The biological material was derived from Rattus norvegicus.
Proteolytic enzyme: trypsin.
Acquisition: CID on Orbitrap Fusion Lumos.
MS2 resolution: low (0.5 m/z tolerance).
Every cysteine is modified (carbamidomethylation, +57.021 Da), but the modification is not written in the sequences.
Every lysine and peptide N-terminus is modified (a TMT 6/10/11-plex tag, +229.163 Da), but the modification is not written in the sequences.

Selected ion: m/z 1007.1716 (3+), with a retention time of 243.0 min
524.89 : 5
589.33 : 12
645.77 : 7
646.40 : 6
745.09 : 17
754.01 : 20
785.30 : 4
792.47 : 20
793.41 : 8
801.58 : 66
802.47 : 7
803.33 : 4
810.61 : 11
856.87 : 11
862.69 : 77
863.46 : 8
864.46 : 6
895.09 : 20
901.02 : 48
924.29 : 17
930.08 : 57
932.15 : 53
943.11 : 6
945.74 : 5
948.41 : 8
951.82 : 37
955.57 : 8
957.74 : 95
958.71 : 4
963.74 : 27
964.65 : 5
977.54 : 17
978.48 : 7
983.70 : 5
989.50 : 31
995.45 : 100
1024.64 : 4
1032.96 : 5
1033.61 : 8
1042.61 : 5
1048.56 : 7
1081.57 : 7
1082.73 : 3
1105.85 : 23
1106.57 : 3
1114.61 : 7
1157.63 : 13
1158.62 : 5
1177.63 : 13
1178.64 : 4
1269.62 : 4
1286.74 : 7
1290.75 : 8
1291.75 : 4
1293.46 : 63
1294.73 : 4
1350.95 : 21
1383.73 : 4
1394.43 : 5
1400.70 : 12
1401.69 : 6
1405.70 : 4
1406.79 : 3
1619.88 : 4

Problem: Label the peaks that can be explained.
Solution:
589.33 → b9++
646.40 → b4-H2O
745.09 → b12-H2O++
754.01 → b12++
792.47 → y5
801.58 → b13-H2O++
810.61 → b13++
864.46 → b6
932.15 → b15++
955.57 → y6
977.54 → b7
978.48 → b7 isotope
989.50 → b16++
1032.96 → b17++
1042.61 → y7
1048.56 → b8
1157.63 → y8
1158.62 → y8 isotope
1177.63 → b9
1269.62 → y9-NH3
1286.74 → y9
1290.75 → b10
1291.75 → b10 isotope
1293.46 → b19++
1350.95 → b20++
1383.73 → y10-NH3
1394.43 → b21++
1400.70 → y10
1401.69 → y10 isotope
1405.70 → b11
1406.79 → b11 isotope
1619.88 → b13

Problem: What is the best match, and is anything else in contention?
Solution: TAFDEAIAELDTLNEDSYKDSTL 99%

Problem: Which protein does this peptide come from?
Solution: 14-3-3 protein theta (Ywhaq, P68255), residues 194 to 216.

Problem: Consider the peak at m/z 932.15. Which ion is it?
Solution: The peak at m/z 932.15 comes from b15++, that is, the first 15 residues (TAFDEAIAELDTLNE), charge 2+.